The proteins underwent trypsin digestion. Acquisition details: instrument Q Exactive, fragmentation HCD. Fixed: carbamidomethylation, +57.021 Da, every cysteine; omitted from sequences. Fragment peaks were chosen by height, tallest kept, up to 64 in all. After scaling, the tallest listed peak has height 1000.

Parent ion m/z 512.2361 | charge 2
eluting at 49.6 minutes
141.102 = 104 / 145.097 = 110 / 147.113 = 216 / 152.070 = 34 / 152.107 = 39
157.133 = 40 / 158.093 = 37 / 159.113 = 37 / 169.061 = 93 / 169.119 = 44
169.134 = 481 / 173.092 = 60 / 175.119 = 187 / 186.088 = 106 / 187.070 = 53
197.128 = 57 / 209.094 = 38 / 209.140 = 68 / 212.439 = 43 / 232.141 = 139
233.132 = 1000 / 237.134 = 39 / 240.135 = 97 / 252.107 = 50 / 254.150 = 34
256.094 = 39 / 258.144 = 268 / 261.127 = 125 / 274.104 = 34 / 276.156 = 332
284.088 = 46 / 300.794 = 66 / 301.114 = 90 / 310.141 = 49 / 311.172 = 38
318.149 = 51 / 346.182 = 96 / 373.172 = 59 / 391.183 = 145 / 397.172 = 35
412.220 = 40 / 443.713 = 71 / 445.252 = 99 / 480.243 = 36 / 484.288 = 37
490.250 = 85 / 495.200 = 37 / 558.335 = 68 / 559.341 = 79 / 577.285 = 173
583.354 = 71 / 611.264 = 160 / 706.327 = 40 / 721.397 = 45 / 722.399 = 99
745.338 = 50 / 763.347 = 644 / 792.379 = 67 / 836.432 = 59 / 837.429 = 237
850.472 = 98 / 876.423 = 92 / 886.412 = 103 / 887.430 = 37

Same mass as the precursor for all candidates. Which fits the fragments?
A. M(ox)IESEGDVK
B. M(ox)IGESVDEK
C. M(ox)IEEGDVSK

Choose B, M(ox)IGESVDEK. The b and y ions that match come to 4 for A, 10 for B and 4 for C.

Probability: 0.99
Fragment assignments:
- 147.11: y1 +K
- 276.16: y2 +E
- 391.18: y3 +D
- 490.25: y4 +V
- 577.29: y5 +S
- 706.33: y6 +E
- 763.35: y7 +G
- 876.42: y8 +I
- 261.13: b2 +M(ox)I
- 318.15: b3 +G
- 258.14: y2-H2O
- 373.17: y3-H2O
- 745.34: y7-H2O
- 197.13: b2-CH4SO
- 254.15: b3-CH4SO
- 233.13: a2
- 169.06: internal GE-H2O
- 187.07: internal GE
- 256.09: internal GES-H2O
- 274.10: internal GES